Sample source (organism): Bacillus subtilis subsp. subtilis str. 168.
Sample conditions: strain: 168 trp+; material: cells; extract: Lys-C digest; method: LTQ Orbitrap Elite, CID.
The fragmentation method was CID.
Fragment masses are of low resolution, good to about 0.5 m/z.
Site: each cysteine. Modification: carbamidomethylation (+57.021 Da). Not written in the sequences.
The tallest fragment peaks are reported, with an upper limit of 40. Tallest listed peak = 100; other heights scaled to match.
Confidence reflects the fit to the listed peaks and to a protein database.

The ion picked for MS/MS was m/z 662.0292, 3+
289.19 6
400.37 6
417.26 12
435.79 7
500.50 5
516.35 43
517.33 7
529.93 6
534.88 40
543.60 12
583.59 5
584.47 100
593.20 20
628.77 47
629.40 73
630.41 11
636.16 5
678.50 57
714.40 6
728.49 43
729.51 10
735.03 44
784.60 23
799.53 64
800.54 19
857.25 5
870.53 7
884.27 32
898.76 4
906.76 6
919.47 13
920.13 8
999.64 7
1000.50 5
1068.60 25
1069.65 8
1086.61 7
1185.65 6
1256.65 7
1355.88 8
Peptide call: (+43.01)-EVEEALRESVAVIVQAAK - 0.75
Neutral mass: 1983.066 Da
Assigned peaks:
289.19 6 y3
400.37 6 ?
417.26 12 y4
435.79 7 b7++
500.50 5 b8++
516.35 43 y5
517.33 7 y5 isotope
529.93 6 ?
534.88 40 b9-H2O++
543.60 12 b9++
583.59 5 ?
584.47 100 b10-H2O++
593.20 20 b10++
628.77 47 b11++
629.40 73 y6
630.41 11 y6 isotope
636.16 5 y12++
678.50 57 b12++
714.40 6 b6
728.49 43 y7
729.51 10 y7 isotope
735.03 44 b13++
784.60 23 b14++
799.53 64 y8
800.54 19 y8 isotope
857.25 5 y16++
870.53 7 b7
884.27 32 b16++
898.76 4 y9
906.76 6 y17++
919.47 13 b17++
920.13 8 ?
999.64 7 b8
1000.50 5 b8 isotope
1068.60 25 b9-H2O
1069.65 8 b9-H2O isotope
1086.61 7 b9
1185.65 6 b10
1256.65 7 b11
1355.88 8 b12